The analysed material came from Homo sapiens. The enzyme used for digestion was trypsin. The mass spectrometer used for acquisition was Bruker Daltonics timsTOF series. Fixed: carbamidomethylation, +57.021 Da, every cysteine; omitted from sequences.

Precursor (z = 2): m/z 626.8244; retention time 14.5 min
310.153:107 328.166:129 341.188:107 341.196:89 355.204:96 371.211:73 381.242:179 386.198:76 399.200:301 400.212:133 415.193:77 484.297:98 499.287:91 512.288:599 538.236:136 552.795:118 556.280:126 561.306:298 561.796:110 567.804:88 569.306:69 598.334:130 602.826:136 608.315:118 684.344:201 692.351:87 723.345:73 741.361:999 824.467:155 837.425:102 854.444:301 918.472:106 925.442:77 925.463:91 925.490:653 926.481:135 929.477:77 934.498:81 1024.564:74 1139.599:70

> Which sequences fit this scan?
MPVALGGAASGHGK - 0.99

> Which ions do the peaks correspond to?
y9 (741.361) | y11 (925.490) | b5 (512.288) | b4 (399.200) | y10 (854.444) | y13 2+ (561.306) | y8 (684.344) | b3 (328.166) | y6 (556.280) | y13-NH3 2+ (552.795) | b7-H2O (608.315) | b3-H2O (310.153) | b10-H2O (837.425) | a5 (484.297) | y3 (341.196) | y12 (1024.564) | a4 (371.211) | y9-H2O (723.345) | b6 (569.306)

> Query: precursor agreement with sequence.
A theoretical m/z of 626.8270 puts the error at -4.1 ppm.

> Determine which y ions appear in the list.
y3, y6, y8, y9, y10, y11, y12 and y13.

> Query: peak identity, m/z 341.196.
m/z 341.196 is labelled y3, which refers to the last 3 residues (HGK), charge 1+.

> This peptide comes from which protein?
Axin-1 (AXIN1, O15169), residues 502 to 515.